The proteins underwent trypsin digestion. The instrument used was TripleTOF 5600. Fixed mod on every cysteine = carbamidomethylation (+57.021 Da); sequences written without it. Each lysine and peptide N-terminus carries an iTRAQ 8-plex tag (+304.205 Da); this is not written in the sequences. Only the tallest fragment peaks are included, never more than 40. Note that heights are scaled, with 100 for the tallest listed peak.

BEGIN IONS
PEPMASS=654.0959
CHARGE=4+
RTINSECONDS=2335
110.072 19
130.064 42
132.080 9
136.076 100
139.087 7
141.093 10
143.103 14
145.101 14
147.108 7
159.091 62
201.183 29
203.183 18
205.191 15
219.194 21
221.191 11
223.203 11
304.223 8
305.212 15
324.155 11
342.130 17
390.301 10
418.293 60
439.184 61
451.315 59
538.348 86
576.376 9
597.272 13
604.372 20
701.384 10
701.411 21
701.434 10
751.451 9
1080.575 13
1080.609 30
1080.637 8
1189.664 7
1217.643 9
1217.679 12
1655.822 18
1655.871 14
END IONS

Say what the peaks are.
451.32 [y1 +K]; 538.35 [y2 +S]; 701.41 [y3 +Y]; 418.29 [b1 +L]; 604.37 [b2 +W]; 751.45 [b3 +F]; 1080.61 [b6 +TLD]; 1217.68 [b7 +H]; 1655.82 [b11]; 390.30 [a1]; 576.38 [a2]; 1189.66 [a7]; 324.16 [internal PPE]; 342.13 [internal PED]; 439.18 [internal PPED]; 110.07 [Imm-H]; 136.08 [Imm-Y]; 159.09 [Imm-W]; 305.21 [cleaved tag]

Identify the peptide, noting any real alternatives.
LWFTLDHPPEDWAYSK
Reliability: 99%

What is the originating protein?
NADH-cytochrome b5 reductase (CYB5R1, A0ABI7XJ57), residues 239 to 254.

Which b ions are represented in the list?
b1, b2, b3, b6, b7 and b11.